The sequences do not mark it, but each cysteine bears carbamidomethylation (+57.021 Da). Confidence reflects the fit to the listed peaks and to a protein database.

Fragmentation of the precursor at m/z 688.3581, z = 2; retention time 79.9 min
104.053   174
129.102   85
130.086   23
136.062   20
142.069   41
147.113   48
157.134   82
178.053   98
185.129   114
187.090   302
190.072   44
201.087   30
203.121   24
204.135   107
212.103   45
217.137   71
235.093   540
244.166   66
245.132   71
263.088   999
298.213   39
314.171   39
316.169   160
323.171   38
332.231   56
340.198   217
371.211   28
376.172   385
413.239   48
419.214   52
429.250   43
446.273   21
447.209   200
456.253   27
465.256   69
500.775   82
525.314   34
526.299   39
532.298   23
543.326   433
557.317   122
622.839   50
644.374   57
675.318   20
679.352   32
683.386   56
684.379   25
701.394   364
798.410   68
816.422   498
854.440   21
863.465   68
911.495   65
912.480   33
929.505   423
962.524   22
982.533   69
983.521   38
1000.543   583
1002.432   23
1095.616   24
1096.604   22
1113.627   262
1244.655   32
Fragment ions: 147.11: y1 +K | 204.14: y2 +G | 332.23: y3 +K | 446.27: y4 +N | 543.33: y5 +P | 644.37: y6 +T | 701.39: y7 +G | 816.42: y8 +D | 929.51: y9 +L | 465.26: y9++ | 1000.54: y10 +A | 500.78: y10++ | 1113.63: y11 +I | 557.32: y11++ | 622.84: y12++ +M | 263.09: b2 +MM | 376.17: b3 +I | 447.21: b4 +A | 675.32: b6 +LD | 129.10: y1-H2O | 130.09: y1-NH3 | 429.25: y4-NH3 | 526.30: y5-NH3 | 683.39: y7-H2O | 798.41: y8-H2O | 911.50: y9-H2O | 912.48: y9-NH3 | 456.25: y9-H2O++ | 982.53: y10-H2O | 983.52: y10-NH3 | 1095.62: y11-H2O | 1096.60: y11-NH3 | 235.09: a2 | 419.21: a4 | 679.35: parent-H2O++ | 157.13: internal IA-CO | 185.13: internal IA | 212.10: internal PN | 217.14: internal MI-CO | 245.13: internal MI | 298.21: internal IAL | 316.17: internal MIA | 340.20: internal PNK | 413.24: internal IALD | 104.05: Imm-M
Shortlist: {"MMIALDGTPNKGK": "99%"}
PTMs: none; Molecular formula: C58H102N16O18S2; Precursor mass error: +1.2 ppm; Share of listed intensity explained: 88%; Neutral mass: 1374.702 Da

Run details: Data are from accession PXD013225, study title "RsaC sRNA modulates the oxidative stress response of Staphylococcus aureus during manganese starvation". Organism: Staphylococcus aureus. The sample: material: cytoplasmic proteins; method: label-free nanoLC-MS/MS. Proteolysis was carried out with trypsin.